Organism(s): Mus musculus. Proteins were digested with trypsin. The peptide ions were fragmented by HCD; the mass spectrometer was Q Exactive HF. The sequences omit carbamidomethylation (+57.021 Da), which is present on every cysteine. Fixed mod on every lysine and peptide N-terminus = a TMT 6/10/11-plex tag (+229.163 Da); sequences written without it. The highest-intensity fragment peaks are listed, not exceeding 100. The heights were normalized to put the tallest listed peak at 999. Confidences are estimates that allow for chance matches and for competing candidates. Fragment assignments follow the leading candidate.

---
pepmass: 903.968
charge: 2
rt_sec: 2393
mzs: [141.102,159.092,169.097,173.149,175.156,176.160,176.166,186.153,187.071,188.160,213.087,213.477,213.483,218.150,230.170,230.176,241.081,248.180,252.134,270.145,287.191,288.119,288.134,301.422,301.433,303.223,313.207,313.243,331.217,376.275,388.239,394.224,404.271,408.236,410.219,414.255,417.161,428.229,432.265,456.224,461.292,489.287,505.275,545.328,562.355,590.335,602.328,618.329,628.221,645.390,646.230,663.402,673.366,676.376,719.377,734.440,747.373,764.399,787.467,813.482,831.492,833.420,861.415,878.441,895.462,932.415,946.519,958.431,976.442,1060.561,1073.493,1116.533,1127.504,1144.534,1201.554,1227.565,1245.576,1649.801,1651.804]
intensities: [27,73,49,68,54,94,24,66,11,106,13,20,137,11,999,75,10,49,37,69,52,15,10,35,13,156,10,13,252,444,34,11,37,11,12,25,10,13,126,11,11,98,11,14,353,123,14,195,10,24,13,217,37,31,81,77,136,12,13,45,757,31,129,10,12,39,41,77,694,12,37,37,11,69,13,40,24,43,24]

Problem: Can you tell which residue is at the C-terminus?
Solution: Lysine, written K.

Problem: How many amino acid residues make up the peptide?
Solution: A total of 12 residues.

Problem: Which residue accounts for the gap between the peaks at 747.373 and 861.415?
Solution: Observed difference: 114.042. Matching residue: asparagine (N). Residue mass: 114.043.

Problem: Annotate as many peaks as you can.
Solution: 376.275 -> y1 | 562.355 -> y2 | 663.402 -> y3 | 734.440 -> y4 | 831.492 -> y5 | 946.519 -> y6 | 1060.561 -> y7 | 331.217 -> b1 | 432.265 -> b2 | 489.287 -> b3 | 618.329 -> b4 | 747.373 -> b5 | 861.415 -> b6 | 976.442 -> b7 | 1073.493 -> b8 | 1144.534 -> b9 | 1245.576 -> b10 | 545.328 -> y2-NH3 | 645.390 -> y3-H2O | 813.482 -> y5-H2O | 414.255 -> b2-H2O | 958.431 -> b7-H2O | 1127.504 -> b9-NH3 | 1227.565 -> b10-H2O | 303.223 -> a1 | 404.271 -> a2 | 461.292 -> a3 | 590.335 -> a4 | 719.377 -> a5 | 833.420 -> a6 | 1116.533 -> a9 | 895.462 -> precursor-NH3^2 | 141.102 -> int PA-CO | 169.097 -> int PA | 187.071 -> int GE | 213.087 -> int DP | 252.134 -> int PAT-H2O | 270.145 -> int PAT | 288.119 -> int TGE | 288.134 -> int TW | 417.161 -> int TGEE | 456.224 -> int PATW | 159.092 -> Imm-W | 230.170 -> cleaved tag

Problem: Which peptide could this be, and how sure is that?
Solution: TTGEENDPATWK, probability 99%

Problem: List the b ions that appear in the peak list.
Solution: b1, b2, b3, b4, b5, b6, b7, b8, b9 and b10.

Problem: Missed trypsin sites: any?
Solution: Zero missed sites.

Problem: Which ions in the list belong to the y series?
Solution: y1, y2, y3, y4, y5, y6 and y7.